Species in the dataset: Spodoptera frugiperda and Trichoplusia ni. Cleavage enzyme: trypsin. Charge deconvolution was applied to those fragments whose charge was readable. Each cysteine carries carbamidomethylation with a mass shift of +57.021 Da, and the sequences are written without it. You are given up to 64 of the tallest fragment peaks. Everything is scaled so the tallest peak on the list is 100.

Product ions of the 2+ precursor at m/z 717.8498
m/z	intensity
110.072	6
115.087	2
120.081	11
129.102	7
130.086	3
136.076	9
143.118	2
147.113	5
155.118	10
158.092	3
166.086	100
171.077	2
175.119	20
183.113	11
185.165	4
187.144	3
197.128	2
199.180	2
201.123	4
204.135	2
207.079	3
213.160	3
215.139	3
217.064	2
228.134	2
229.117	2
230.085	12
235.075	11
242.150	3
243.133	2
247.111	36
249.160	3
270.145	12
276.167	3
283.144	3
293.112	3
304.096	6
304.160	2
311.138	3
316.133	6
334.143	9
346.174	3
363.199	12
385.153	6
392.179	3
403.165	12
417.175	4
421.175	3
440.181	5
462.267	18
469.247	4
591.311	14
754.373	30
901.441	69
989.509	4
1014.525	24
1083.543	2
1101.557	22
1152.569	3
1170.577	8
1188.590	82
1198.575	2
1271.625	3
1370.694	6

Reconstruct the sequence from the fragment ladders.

Precursor m/z = 717.8498, charge = 2+, neutral mass = 1433.685 Da.

The y ions, taken from the C-terminus, build up from water plus a proton (19.018):
y1 175.119: +156.101 = R
y2 276.167: +101.048 = T
y3 363.199: +87.032 = S
y4 462.267: +99.068 = V
y5 591.311: +129.044 = E
y6 754.373: +163.062 = Y
y7 901.441: +147.068 = F
y8 1014.525: +113.084 = L/I
y9 1101.557: +87.032 = S
y10 1188.590: +87.033 = S
From the end of the y ladder to the whole peptide (MH+): 246.10 = perhaps M(+15.99) + V (order unknown)

b-ion ladder, read starting at the N-terminus, from a single proton (1.007):
b2 247.111: +246.104 = perhaps M(+15.99) + V (order unknown)
b3 334.143: +87.032 = S
b4 421.175: +87.032 = S

These steps get as far as [246.104]SSLFYEVSTR, leaving the gaps open. Each L may be isoleucine.

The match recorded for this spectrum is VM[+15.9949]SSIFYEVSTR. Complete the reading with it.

246.104 = VM[+15.9949] (calculated 246.104)
Its calculated mass is 1433.686 Da, and the precursor gives 1433.685.

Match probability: 0.99
Annotated peaks: 1188.59 (y10), 901.44 (y7), 247.11 (b2), 754.37 (y6), 1014.53 (y8), 1101.56 (y9), 175.12 (y1), 462.27 (y4), 591.31 (y5), 403.17 (b4-H2O), 363.20 (y3), 270.15 (b3-CH4SO), 183.11 (b2-CH4SO), 235.08 (M[+15.9949]S internal), 120.08 (immonium F), 136.08 (immonium Y), 334.14 (b3), 1170.58 (y10-H2O), 316.13 (b3-H2O), 440.18 (FYE internal), 201.12 (SI internal), 1271.63 (y11-CH4SO), 207.08 (M[+15.9949]S-CO internal), 346.17 (y3-NH3), 293.11 (YE internal), 158.09 (y1-NH3), 276.17 (y2), 283.14 (FY-CO internal), 311.14 (FY internal), 392.18 (YEV internal), 421.18 (b4), 217.06 (M[+15.9949]S-H2O internal), 1083.54 (y9-H2O), 229.12 (EV internal)